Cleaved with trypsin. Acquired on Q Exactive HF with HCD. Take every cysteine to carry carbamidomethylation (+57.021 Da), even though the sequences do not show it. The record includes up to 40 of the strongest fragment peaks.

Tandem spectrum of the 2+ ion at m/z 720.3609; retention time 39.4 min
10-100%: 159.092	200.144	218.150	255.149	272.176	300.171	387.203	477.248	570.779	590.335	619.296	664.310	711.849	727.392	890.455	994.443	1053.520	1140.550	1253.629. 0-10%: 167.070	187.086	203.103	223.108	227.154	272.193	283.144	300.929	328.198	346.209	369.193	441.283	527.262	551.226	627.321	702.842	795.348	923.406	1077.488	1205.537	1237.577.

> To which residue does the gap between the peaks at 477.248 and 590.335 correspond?
For a gap of 113.087, the match is leucine or isoleucine (L/I), with residue mass 113.084.

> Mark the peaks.
159.09 -> imm(W), 218.15 -> y2, 272.18 -> a2, 300.17 -> b2, 328.20 -> y3-H2O, 346.21 -> y3, 369.19 -> b3-H2O, 387.20 -> b3, 477.25 -> y4, 527.26 -> y8 2+, 551.23 -> int. SYYH, 570.78 -> y9 2+, 590.34 -> y5, 627.32 -> y10 2+, 711.85 -> precursor-NH3 2+, 727.39 -> y6, 890.46 -> y7, 1053.52 -> y8, 1140.55 -> y9, 1205.54 -> b9-NH3, 1253.63 -> y10

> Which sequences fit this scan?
{"WLSYYHIMQAK": "99%"}